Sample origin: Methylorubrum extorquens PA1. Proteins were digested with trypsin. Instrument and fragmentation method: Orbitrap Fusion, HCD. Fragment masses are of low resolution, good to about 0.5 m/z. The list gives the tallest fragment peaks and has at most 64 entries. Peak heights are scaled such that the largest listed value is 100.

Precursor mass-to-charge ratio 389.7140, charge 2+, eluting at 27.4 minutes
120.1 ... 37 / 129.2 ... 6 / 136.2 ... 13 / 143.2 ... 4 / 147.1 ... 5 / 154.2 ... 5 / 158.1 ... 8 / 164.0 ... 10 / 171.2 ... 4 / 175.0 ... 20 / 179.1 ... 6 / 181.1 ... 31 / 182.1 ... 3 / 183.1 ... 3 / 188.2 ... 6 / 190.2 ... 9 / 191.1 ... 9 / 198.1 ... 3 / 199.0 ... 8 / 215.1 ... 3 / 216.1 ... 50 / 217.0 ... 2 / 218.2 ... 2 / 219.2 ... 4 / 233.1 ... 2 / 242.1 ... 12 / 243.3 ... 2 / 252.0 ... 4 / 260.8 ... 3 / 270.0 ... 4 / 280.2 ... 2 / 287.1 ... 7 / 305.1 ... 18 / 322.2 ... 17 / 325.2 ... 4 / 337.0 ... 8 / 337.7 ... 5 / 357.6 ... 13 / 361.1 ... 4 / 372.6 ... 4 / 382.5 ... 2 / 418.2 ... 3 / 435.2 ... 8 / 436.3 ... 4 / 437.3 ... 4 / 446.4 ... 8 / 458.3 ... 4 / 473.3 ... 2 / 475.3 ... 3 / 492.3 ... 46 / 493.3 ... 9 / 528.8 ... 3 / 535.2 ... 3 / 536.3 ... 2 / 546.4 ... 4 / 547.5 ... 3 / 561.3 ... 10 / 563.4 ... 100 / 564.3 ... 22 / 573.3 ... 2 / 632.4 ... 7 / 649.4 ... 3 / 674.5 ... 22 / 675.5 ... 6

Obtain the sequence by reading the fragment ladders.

Precursor neutral mass is 777.413 Da (m/z 389.7140, charge state 2+).

y ladder, read from the C-terminal end, beginning with water plus a proton (19.018):
y1 175.0: +156.0 = R
y2 322.2: +147.2 = F
y3 435.2: +113.0 = L/I
y4 492.3: +57.1 = G
y5 563.4: +71.1 = A
Subtract the last y ion from the whole peptide (MH+): 215.0 = tentatively K/Q + S, or N + T, order unknown

We read the b series from the N-terminus, starting from a proton (1.007):
b2 216.1: +215.1 = tentatively K/Q + S, or N + T, order unknown
b3 287.1: +71.0 = A

That gives [215.1]AGLFR; these steps do not settle the rest. Mass does not tell L from I, so L stands for either.

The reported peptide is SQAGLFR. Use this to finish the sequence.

215.1 = SQ (calculated 215.091)
Its calculated mass is 777.413 Da, and the precursor gives 777.413.

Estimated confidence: 0.99
Peak assignments: 120.1 is imm F | 158.1 is y1-NH3 | 175.0 is y1 | 188.2 is a2 | 198.1 is b2-H2O | 199.0 is b2-NH3 | 216.1 is b2 | 287.1 is b3 | 305.1 is y2-NH3 | 322.2 is y2 | 418.2 is y3-NH3 | 435.2 is y3 | 492.3 is y4 | 493.3 is y4 isotope | 563.4 is y5 | 564.3 is y5 isotope